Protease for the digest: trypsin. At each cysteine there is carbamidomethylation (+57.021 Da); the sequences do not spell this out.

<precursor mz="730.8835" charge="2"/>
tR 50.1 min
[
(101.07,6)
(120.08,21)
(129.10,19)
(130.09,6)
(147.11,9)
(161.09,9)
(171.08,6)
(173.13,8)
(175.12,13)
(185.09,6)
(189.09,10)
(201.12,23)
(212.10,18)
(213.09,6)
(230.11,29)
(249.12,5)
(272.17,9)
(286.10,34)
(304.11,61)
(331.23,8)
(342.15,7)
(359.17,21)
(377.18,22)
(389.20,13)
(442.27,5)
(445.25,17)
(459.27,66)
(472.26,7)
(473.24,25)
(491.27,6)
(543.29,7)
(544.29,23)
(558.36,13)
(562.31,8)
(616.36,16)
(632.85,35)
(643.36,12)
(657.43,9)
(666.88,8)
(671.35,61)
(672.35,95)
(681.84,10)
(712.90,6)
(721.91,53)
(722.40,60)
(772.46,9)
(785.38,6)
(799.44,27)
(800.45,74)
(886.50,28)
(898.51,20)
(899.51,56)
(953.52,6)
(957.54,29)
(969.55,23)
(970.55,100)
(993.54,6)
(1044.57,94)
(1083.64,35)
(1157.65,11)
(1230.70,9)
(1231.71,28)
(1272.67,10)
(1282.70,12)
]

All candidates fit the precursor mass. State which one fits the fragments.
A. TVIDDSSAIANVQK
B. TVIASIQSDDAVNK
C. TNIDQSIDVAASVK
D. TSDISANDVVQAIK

Answer: D (TSDISANDVVQAIK). Count the b and y ions that match: 2 for A, 3 for B, 2 for C and 12 for D.

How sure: confident, 99%
Annotated peaks:
Q immonium	101.07
y1-H2O	129.10
y1-NH3	130.09
y1	147.11
a2	161.09
b2-H2O	171.08
b2	189.09
b3-H2O	286.10
b3	304.11
y3	331.23
y4-NH3	442.27
y5	558.36
y6	657.43
y13-H2O++	671.35
y7	772.46
y8	886.50
y9	957.54
y10	1044.57
y11	1157.65
y12	1272.67